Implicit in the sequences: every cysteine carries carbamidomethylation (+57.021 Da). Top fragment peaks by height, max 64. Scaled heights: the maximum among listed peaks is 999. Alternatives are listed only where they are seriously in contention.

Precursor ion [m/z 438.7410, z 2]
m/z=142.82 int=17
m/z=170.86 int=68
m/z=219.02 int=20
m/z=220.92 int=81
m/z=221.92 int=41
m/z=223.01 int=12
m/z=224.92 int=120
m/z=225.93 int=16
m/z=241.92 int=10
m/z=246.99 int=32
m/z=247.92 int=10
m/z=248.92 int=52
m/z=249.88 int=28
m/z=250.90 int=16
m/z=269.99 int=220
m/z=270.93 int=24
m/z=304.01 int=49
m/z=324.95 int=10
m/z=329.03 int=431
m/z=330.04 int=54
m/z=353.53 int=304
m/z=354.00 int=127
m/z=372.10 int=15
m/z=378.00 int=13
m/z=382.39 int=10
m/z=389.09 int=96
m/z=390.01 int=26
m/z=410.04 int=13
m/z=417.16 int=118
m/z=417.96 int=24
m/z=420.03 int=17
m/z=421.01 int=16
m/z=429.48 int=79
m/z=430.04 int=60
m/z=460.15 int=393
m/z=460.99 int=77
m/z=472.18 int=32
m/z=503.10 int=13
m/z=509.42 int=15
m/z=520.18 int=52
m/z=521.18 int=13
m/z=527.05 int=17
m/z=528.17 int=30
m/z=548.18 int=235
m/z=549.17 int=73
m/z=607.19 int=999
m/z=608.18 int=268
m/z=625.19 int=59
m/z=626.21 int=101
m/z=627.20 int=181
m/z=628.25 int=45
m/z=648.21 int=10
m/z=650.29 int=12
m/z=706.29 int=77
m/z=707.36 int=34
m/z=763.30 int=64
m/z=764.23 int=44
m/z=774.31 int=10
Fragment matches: y3 (329.03), y4 (460.15), y5 (607.19), y5^2 (304.01), y6 (706.29), y6^2 (353.53), y7 (763.30), b3 (269.99), b4 (417.16), b5 (548.18), b6-H2O (627.20), a4 (389.09), a5 (520.18), b4 M+1 (417.96), y4 M+1 (460.99), b5 M+1 (549.17), y5 M+1 (608.18), b6-H2O M+1 (628.25), y6 M+1 (707.36)
Match: LGVFMPGR
Estimated confidence: 99%
Modifications: none
Molecular formula: C40H65N11O9S
Theoretical neutral mass: 875.4687 Da
Bond coverage: 5 of 7
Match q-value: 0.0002
Observed mass: 875.467 Da

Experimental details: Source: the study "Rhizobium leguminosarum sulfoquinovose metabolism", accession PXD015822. The sample under study is from Rhizobium cf. leguminosarum. Experimental condition: material: whole cell lysate; treatment: sulfoquinovose. The enzyme used for digestion was trypsin. Peptides were fragmented with CID and the spectra were recorded on LTQ Orbitrap Elite. The fragment scans are low resolution (about ±0.5 m/z).